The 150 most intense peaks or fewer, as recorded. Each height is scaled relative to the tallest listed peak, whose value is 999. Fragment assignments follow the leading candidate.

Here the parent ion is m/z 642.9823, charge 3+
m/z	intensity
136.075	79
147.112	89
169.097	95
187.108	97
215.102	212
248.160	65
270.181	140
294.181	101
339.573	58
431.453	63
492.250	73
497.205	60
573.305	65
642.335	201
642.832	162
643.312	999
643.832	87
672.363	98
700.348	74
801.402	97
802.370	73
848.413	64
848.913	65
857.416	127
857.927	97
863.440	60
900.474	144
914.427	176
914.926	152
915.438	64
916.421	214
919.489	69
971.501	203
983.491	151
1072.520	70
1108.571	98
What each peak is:
ion	m/z
Imm-Y	136.075
y1	147.112
a2	187.108
b2	215.102
y2	248.160
y6	672.363
y12++	700.348
y7	801.402
y15-NH3++	848.413
y15-NH3++ iso1	848.913
y8	900.474
y16++	914.427
y16++ iso1	914.926
y9	971.501
y10	1108.571
Proposed sequence: VDANQYQHAVESSHITK
Conf.: 99%
Formula: C82H127N25O29 | Theoretical neutral mass: 1925.9232 Da | Matched intensity: 36% | Backbone bonds with an ion: 10 of 16 | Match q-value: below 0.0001 | Protein match: Glycosyl transferase (General stress protein) (BATR1942_17150, A0ABM5M2L6) | Protein positions: 71-87 | Taxon: Bacillus atrophaeus | Observed mass: 1925.925 Da

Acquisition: Organism of origin: Bacillus atrophaeus ATCC 9372. Sample conditions: strain: ATCC 9372; material: spores; extract: SDS-PAGE single band, trypsin digest. Cleaved with trypsin. Spectra from Q Exactive HF.